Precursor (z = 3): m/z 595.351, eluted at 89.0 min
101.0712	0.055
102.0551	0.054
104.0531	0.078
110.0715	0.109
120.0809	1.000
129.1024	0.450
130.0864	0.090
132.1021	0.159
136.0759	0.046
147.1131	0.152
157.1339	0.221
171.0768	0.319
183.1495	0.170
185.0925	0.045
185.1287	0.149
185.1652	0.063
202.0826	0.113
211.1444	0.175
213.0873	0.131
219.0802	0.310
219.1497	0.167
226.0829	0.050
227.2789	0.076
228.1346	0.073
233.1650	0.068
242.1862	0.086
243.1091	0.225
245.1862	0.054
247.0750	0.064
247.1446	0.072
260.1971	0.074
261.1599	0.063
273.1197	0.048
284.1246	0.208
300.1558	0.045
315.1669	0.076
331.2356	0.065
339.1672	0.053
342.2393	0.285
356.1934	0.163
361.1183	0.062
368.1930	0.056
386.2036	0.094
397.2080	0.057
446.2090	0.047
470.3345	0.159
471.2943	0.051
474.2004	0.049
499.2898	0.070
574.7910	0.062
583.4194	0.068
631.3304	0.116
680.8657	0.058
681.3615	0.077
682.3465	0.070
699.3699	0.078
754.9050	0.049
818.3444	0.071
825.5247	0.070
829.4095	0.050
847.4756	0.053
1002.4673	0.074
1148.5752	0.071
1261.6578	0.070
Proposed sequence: LASNLAEFLNQLKPLL (0.99)
Modifications: none; Elemental formula: C83H138N20O23; Intensity explained: 41%; Backbone bonds with an ion: 10 of 15; Observed mass: 1783.031 Da; Residues whose order the peaks leave open: L1-A2, S3-N4, A6-E7, F8-L9, N10-Q11
Fragment ions: 120.0809 = immonium F | 342.2393 = y3 | 157.1339 = a2 | 356.1934 = int. LNQ | 470.3345 = y4 | 132.1021 = y1 | 185.1287 = b2 | 386.2036 = b4 | 699.3699 = b7 | 681.3615 = b7-H2O | 315.1669 = int. SNL | 499.2898 = b5 | 682.3465 = b7-NH3 | 825.5247 = y7 | 583.4194 = y5 | 368.1930 = b4-H2O | 101.0712 = immonium Q | 102.0551 = immonium E | 245.1862 = y2 | 471.2943 = a5 | 829.4095 = b8-NH3 | 273.1197 = int. ASN

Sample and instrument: The digesting enzyme was trypsin. MS/MS fragmentation: HCD.